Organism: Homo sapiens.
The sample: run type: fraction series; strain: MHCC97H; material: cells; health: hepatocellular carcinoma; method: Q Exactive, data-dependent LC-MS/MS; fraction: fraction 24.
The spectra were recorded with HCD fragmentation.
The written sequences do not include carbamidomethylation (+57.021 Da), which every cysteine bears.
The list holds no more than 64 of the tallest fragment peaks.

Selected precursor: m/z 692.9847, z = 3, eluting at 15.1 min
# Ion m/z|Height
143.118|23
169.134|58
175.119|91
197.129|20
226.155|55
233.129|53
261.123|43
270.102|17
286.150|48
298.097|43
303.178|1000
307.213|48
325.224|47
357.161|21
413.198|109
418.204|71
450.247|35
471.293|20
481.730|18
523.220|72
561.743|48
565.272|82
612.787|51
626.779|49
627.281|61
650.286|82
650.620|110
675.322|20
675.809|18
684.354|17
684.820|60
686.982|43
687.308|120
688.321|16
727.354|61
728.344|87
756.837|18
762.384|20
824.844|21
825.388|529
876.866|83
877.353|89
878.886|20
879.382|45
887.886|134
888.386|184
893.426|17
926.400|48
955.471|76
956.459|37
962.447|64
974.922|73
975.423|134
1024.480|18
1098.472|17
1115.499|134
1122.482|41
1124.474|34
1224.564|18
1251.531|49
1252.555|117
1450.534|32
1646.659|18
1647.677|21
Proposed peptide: KPVCNQVECHPYFN[Deamidated]QR
Chance of being right: 99%
Formula: C89H133N27O27S2; Calculated monoisotopic mass: 2075.9306 Da; Mass error: +0.8 ppm; Intensity explained: 88%; Neutral mass: 2075.932 Da
Annotation:
m/z 169.134: PV-CO internal
m/z 175.119: y1
m/z 197.129: PV internal
m/z 226.155: b2
m/z 233.129: PY-CO internal
m/z 261.123: PY internal
m/z 270.102: CH-CO internal
m/z 286.150: y2-NH3
m/z 298.097: CH internal
m/z 303.178: y2
m/z 307.213: b3-H2O
m/z 325.224: b3
m/z 357.161: PVC internal
m/z 413.198: y6(2+)
m/z 418.204: y3
m/z 481.730: y7(2+)
m/z 523.220: PYFN[Deamidated] internal
m/z 561.743: y8(2+)
m/z 565.272: y4
m/z 626.779: b10(2+)
m/z 627.281: b10(2+) isotope
m/z 650.286: y15(3+)
m/z 650.620: y15(3+) isotope
m/z 686.982: precursor-H2O(3+)
m/z 687.308: precursor-NH3(3+)
m/z 727.354: b6
m/z 728.344: y5
m/z 756.837: b12(2+)
m/z 825.388: y6
m/z 876.866: y13(2+)
m/z 878.886: b14-H2O(2+)
m/z 879.382: b14-NH3(2+)
m/z 887.886: b14(2+)
m/z 888.386: b14(2+) isotope
m/z 926.400: y14(2+)
m/z 955.471: b8
m/z 962.447: y7
m/z 974.922: y15(2+)
m/z 975.423: y15(2+) isotope
m/z 1098.472: b9-NH3
m/z 1115.499: b9
m/z 1122.482: y8
m/z 1224.564: a10
m/z 1251.531: y9
m/z 1252.555: b10